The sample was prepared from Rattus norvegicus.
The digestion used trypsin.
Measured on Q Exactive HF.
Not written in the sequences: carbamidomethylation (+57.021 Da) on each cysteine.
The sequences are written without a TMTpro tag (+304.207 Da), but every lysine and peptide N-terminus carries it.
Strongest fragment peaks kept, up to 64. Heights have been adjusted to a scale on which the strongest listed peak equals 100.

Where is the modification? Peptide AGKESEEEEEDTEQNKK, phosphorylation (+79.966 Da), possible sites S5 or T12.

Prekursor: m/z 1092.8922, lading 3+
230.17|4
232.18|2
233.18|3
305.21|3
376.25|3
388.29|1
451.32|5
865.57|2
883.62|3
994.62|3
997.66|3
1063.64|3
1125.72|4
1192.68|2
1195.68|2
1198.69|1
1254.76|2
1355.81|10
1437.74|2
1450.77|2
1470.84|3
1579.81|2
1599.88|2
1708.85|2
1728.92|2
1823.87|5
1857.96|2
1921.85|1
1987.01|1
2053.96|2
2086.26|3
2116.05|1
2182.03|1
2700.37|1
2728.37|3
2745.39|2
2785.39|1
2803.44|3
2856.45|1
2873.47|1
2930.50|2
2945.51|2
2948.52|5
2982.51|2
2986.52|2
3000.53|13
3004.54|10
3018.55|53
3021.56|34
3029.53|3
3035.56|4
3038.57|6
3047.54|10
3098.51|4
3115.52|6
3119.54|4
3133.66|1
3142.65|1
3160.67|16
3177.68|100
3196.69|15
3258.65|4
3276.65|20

It is S5, and not T12, that fits y6 at 1355.81, y7 at 1470.84 and y8 at 1599.88. AGKES[Phospho]EEEEEDTEQNKK, modified at S5.

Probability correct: 0.99
Ion assignments:
y1	451.32
y2	883.62
y3	997.66
y4	1125.72
y5	1254.76
y6	1355.81
y7	1470.84
y8	1599.88
y9	1728.92
y10	1857.96
y11	1987.01
y12	2116.05
b1	376.25
b3	865.57
b4	994.62
b11	1921.85
y16-98	2803.44
b5-98	1063.64
b6-98	1192.68
b8-98	1450.77
b9-98	1579.81
b10-98	1708.85
b11-98	1823.87
b13-98	2053.96
b14-98	2182.03
b16-98	2728.37
prec	3276.65
whole tag	305.21